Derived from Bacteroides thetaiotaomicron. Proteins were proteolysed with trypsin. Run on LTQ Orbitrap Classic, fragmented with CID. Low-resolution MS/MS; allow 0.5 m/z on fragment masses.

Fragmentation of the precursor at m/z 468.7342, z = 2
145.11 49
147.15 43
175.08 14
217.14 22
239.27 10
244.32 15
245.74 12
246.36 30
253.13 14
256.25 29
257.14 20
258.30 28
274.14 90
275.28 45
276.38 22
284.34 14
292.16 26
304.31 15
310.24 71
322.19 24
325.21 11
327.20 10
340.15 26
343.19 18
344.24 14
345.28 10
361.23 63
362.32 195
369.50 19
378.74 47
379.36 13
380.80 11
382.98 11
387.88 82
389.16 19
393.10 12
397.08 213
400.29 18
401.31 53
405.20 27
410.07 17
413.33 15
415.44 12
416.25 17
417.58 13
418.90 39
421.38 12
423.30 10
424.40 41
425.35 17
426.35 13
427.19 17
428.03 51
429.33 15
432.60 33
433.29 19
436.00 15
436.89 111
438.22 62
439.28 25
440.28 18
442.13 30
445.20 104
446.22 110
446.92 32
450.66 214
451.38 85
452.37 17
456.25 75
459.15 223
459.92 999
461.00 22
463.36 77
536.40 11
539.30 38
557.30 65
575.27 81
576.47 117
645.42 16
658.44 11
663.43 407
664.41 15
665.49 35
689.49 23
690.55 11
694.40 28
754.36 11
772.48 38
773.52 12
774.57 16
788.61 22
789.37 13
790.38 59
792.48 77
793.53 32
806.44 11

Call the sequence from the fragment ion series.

Precursor m/z = 468.7342, charge = 2+, neutral mass = 935.454 Da.

y fragments, read from the C-terminus, starting with one water and one proton (19.018):
y1 147.15: +128.13 = K/Q
y2 275.28: +128.13 = K/Q
y3 362.32: +87.04 = S
y4 463.36: +101.04 = T
y5 576.47: +113.11 = L/I
y6 663.43: +86.96 = S
y7 792.48: +129.05 = E
Mass difference, last y ion to MH+: 143.98 = a gap that fits G + S (order open)

Here is the b series, read from the N-terminus and starting from a proton (1.007):
b2 145.11: +144.10 = a gap that fits G + S (order open)
b3 274.14: +129.03 = E
b4 361.23: +87.09 = S
b6 575.27: +214.04 = a gap that fits D + V, or L/I + T (order open)
b8 790.38: +215.11 = a gap that fits K/Q + S, or N + T (order open)
Gap between the last b ion and the whole peptide (MH+, less water): 128.07 = K/Q

Putting the steps together: [gap 144.10]ESLTS(K/Q)(K/Q). This is not a full sequence. L is written for L/I.

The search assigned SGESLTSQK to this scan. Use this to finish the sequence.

SG accounts for the 144.10 gap (calc. 144.053).
The peptide's calculated mass is 935.456 Da.

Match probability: 0.99
Peaks accounted for: 147.15 -> y1, 275.28 -> y2, 362.32 -> y3, 463.36 -> y4, 576.47 -> y5, 663.43 -> y6, 792.48 -> y7, 397.08 -> y7 2+, 145.11 -> b2, 274.14 -> b3, 361.23 -> b4, 575.27 -> b6, 790.38 -> b8, 258.30 -> y2-NH3, 387.88 -> y7-H2O 2+, 456.25 -> b5-H2O, 557.30 -> b6-H2O, 772.48 -> b8-H2O, 446.22 -> y4-NH3 or a5, 459.92 -> parent-H2O 2+, 664.41 -> y6 isotope, 773.52 -> b8-H2O isotope, 793.53 -> y7 isotope